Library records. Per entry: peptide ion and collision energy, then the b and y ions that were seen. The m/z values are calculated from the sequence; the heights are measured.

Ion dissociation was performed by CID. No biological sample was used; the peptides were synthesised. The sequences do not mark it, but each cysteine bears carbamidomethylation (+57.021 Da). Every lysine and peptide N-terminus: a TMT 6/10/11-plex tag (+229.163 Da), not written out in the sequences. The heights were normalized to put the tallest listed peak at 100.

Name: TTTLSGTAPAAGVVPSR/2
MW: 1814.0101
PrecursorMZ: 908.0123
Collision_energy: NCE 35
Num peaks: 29
331.22 13 b(1)
359.20 23 y(3)
432.27 17 b(2)
458.27 13 y(4)
533.31 34 b(3)
557.34 4 y(5)
614.36 13 y(6)
646.40 47 b(4)
685.40 10 y(7)
733.43 39 b(5)
756.44 4 y(8)
790.45 17 b(6)
853.49 89 y(9)
891.50 29 b(7)
924.53 33 y(10)
962.54 61 b(8)
1025.57 20 y(11)
1059.59 2 b(9)
1082.60 59 y(12)
1130.63 10 b(10)
1169.63 100 y(13)
1201.66 11 b(11)
1258.68 9 b(12)
1282.71 31 y(14)
1357.75 20 b(13)
1383.76 27 y(15)
1456.82 36 b(14)
1484.81 33 y(16)
1640.91 6 b(16)

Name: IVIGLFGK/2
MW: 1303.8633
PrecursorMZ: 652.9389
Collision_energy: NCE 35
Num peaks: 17
343.25 68 b(1)
375.74 1 y(5)^2
376.28 22 y(1)
432.28 2 y(6)^2
433.30 40 y(2)
442.32 92 b(2)
481.82 1 y(7)^2
555.41 73 b(3)
580.37 60 y(3)
612.43 31 b(4)
693.45 21 y(4)
725.51 40 b(5)
750.47 100 y(5)
863.56 77 y(6)
872.58 22 b(6)
929.60 9 b(7)
962.62 80 y(7)

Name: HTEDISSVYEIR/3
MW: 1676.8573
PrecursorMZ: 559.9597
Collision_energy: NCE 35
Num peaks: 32
175.12 5 y(1)
288.20 17 y(2)
290.66 3 y(4)^2
299.16 9 b(3)^2
340.19 4 y(5)^2
356.68 46 b(4)^2
367.23 5 b(1)
383.71 4 y(6)^2
413.22 58 b(5)^2
417.25 17 y(3)
427.22 7 y(7)^2
456.73 65 b(6)^2
468.28 6 b(2)
483.77 7 y(8)^2
500.25 24 b(7)^2
541.28 80 y(9)^2
549.79 23 b(8)^2
580.31 100 y(4)
597.32 6 b(3)
631.32 11 b(9)^2
656.33 3 y(11)^2
679.38 24 y(5)
695.84 46 b(10)^2
712.35 16 b(4)
766.41 31 y(6)
825.43 10 b(5)
853.44 45 y(7)
912.46 6 b(6)
966.53 4 y(8)
999.49 3 b(7)
1081.55 3 y(9)
1098.56 1 b(8)

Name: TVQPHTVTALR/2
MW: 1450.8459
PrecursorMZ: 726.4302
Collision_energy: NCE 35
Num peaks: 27
288.20 2 y(2)
330.71 1 y(6)^2
331.22 22 b(1)
359.24 2 y(3)
396.73 4 b(5)^2
430.29 27 b(2)
447.26 20 b(6)^2
460.29 6 y(4)
496.79 4 b(7)^2
547.31 7 b(8)^2
558.34 64 b(3)
559.36 19 y(5)
561.32 2 y(10)^2
582.83 7 b(9)^2
639.37 6 b(10)^2
655.40 2 b(4)
660.40 9 y(6)
792.46 8 b(5)
797.46 6 y(7)
893.50 5 b(6)
894.52 100 y(8)
992.57 5 b(7)
1022.57 28 y(9)
1093.62 2 b(8)
1121.64 23 y(10)
1164.66 4 b(9)
1277.74 11 b(10)

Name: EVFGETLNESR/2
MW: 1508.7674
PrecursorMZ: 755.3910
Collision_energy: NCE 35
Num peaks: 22
262.15 49 y(2)
359.21 79 b(1)
360.19 7 y(6)^2
391.19 4 y(3)
453.22 2 y(8)^2
458.28 65 b(2)
505.24 11 y(4)
576.29 1 y(10)^2
605.35 54 b(3)
618.32 14 y(5)
662.37 21 b(4)
719.37 76 y(6)
791.41 83 b(5)
848.41 16 y(7)
892.46 36 b(6)
905.43 59 y(8)
1005.55 34 b(7)
1052.50 98 y(9)
1119.59 31 b(8)
1151.57 76 y(10)
1248.63 100 b(9)
1335.66 24 b(10)

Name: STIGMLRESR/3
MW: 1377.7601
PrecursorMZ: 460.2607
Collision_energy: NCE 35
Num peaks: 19
175.12 6 y(1)
262.15 46 y(2)
274.15 1 y(4)^2
317.20 2 b(1)
330.69 3 y(5)^2
391.19 8 y(3)
396.21 3 y(6)^2
418.25 15 b(2)
424.72 4 y(7)^2
481.27 3 y(8)^2
494.79 15 b(7)^2
531.33 12 b(3)
547.29 1 y(4)
559.32 100 b(8)^2
588.36 26 b(4)
602.83 17 b(9)^2
660.38 1 y(5)
719.40 12 b(5)
832.48 5 b(6)

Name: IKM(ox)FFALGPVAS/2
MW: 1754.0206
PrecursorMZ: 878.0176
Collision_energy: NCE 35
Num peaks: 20
343.25 4 b(1)
373.21 4 y(4)
430.23 5 y(5)
543.31 3 y(6)
606.86 18 b(6)^2
614.35 5 y(7)
663.41 38 b(7)^2
691.92 39 b(8)^2
700.51 2 b(2)
740.44 6 b(9)^2
761.42 100 y(8)
789.98 74 b(10)^2
825.50 85 b(11)^2
847.55 35 b(3)
994.62 10 b(4)
1141.68 11 b(5)
1212.72 11 b(6)
1325.81 10 b(7)
1382.83 8 b(8)
1412.78 1 y(11)

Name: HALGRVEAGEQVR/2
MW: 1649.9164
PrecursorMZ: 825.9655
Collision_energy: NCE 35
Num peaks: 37
274.19 6 y(2)
330.18 1 y(6)^2
367.23 30 b(1)
394.70 2 y(7)^2
402.25 38 y(3)
432.27 3 b(6)^2
438.27 24 b(2)
444.23 3 y(8)^2
496.80 10 b(7)^2
522.28 3 y(9)^2
531.29 4 y(4)
532.31 6 b(8)^2
550.79 4 y(10)^2
551.35 21 b(3)
560.82 6 b(9)^2
588.31 7 y(5)
607.34 6 y(11)^2
608.37 12 b(4)
625.35 28 b(10)^2
642.85 12 y(12)^2
659.35 100 y(6)
689.38 55 b(11)^2
738.91 99 b(12)^2
764.47 30 b(5)
788.39 15 y(7)
863.54 3 b(6)
887.46 31 y(8)
992.58 89 b(7)
1043.56 7 y(9)
1063.62 8 b(8)
1100.58 3 y(10)
1120.64 3 b(9)
1213.66 10 y(11)
1249.69 52 b(10)
1284.70 2 y(12)
1377.74 16 b(11)
1476.81 49 b(12)

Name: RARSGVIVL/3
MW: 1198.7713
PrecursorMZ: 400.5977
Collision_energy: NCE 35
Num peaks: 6
132.10 10 y(1)
231.17 7 y(2)
386.27 1 b(1)
428.77 10 b(6)^2
485.31 90 b(7)^2
534.85 100 b(8)^2

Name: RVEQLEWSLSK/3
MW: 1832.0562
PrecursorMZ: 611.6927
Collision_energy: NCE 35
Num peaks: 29
188.64 1 y(1)^2
243.17 2 b(2)^2
288.70 1 y(3)^2
307.69 9 b(3)^2
371.72 9 b(4)^2
376.28 28 y(1)
386.27 1 b(1)
425.26 2 y(5)^2
428.27 12 b(5)^2
463.31 85 y(2)
492.79 100 b(6)^2
546.32 6 y(7)^2
576.39 40 y(3)
585.83 54 b(7)^2
614.38 5 b(3)
629.34 65 b(8)^2
663.42 56 y(4)
674.87 3 y(9)^2
685.89 46 b(9)^2
729.40 21 b(10)^2
742.44 8 b(4)
849.50 31 y(5)
855.52 7 b(5)
978.55 3 y(6)
984.57 21 b(6)
1091.63 2 y(7)
1170.65 3 b(7)
1219.69 2 y(8)
1257.68 2 b(8)

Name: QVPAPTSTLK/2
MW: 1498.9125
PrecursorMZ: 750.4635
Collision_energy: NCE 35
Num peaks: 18
358.23 44 b(1)
376.28 9 y(1)
438.27 2 y(6)^2
457.30 47 b(2)
489.36 4 y(2)
554.35 1 b(3)
571.85 4 y(9)^2
590.41 3 y(3)
625.39 11 b(4)
677.44 4 y(4)
778.49 2 y(5)
823.49 1 b(6)
875.54 23 y(6)
946.58 4 y(7)
1011.57 2 b(8)
1043.63 100 y(8)
1124.65 4 b(9)
1142.70 13 y(9)